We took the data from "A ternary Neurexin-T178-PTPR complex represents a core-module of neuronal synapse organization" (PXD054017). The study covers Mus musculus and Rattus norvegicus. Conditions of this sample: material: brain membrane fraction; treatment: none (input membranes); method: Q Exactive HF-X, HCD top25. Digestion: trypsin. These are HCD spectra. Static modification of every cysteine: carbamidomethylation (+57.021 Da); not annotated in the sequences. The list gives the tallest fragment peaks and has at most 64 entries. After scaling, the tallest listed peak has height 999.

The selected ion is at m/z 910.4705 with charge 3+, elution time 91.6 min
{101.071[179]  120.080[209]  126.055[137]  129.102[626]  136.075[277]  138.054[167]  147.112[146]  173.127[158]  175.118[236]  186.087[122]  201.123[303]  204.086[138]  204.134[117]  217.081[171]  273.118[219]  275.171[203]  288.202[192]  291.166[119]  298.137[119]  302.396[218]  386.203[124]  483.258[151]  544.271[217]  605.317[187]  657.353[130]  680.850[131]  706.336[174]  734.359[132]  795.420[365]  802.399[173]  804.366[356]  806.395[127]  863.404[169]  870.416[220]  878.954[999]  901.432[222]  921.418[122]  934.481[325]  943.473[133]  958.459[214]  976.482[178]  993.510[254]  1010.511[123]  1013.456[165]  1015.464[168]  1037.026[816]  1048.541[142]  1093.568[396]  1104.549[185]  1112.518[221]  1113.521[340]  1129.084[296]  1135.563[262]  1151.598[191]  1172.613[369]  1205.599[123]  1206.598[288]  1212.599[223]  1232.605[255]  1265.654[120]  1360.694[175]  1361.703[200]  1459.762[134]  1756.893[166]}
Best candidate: LSGQSAISTQPEAVKQQLEETSEIR [99%]
PTMs: none | Molecular formula: C114H193N33O44 | Precursor mass error: +0.6 ppm | Cleavages seen: 17 of 24 | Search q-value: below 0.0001 | From protein: Microtubule-actin cross-linking factor 1, isoforms 1/2/3/4 (Macf1, Q9QXZ0) | Position in protein: 4670-4694 | Precursor neutral mass: 2728.390 Da
Labelled peaks: 101.071 immonium Q | 173.127 a2 | 175.118 y1 | 186.087 internal GQ | 201.123 b2 | 217.081 internal SE | 273.118 internal SGQ | 288.202 y2 | 298.137 internal PEA | 386.203 b4 | 544.271 b6 | 605.317 y5 | 657.353 b7 | 680.850 y11^2 | 734.359 y6 | 863.404 y7 | 878.954 y15^2 | 934.481 y16-NH3^2 | 958.459 y8-H2O | 976.482 y8 | 993.510 y17^2 | 1037.026 y18^2 | 1093.568 y19^2 | 1104.549 y9 | 1129.084 y20^2 | 1172.613 y21^2 | 1212.599 b23-H2O^2 | 1232.605 y10 | 1360.694 y11 | 1361.703 y11 13C | 1459.762 y12 | 1756.893 y15